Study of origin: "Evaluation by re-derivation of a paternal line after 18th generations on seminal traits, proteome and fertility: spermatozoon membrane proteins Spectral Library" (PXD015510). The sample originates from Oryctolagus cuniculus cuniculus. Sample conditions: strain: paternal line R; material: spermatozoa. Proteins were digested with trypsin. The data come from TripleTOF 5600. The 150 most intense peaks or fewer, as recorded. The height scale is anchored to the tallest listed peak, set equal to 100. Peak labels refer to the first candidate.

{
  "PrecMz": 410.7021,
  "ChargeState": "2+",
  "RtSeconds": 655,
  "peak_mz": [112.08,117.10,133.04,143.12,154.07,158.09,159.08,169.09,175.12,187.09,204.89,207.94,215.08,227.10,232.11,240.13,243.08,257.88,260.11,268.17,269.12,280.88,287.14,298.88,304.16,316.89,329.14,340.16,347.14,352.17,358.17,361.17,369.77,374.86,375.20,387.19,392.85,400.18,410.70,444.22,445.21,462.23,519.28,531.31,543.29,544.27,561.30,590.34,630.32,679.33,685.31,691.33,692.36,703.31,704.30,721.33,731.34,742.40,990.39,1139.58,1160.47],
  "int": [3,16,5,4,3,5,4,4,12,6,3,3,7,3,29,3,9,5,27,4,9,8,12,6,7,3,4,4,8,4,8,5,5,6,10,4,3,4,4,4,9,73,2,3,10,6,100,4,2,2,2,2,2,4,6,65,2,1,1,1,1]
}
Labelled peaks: 175.12: y1; 304.16: y2; 375.20: y3; 462.23: y4; 561.30: y5; 721.33: y6; 361.17: y6^2+; 260.11: b2; 158.09: y1-NH3; 287.14: y2-NH3; 358.17: y3-NH3; 444.22: y4-H2O; 543.29: y5-H2O; 544.27: y5-NH3; 703.31: y6-H2O; 704.30: y6-NH3; 352.17: y6-H2O^2+; 232.11: a2; 410.70: precursor^2+; 159.08: internal-SA; 347.14: internal-C[+57.0215]VS; 133.04: immonium C(cam)
Peptide call: VC[+57.0215]VSAER
How sure: 99%
Formula: C32H57N11O12S
Calculated monoisotopic mass: 819.3909 Da
Precursor error: -1.5 ppm
Bonds covered: 6 of 6
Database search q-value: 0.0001
From protein: Outer dense fiber protein 1 (ODF1, G1TD87)
Residues: 148-154
Organism: Oryctolagus cuniculus
Measured neutral mass: 819.390 Da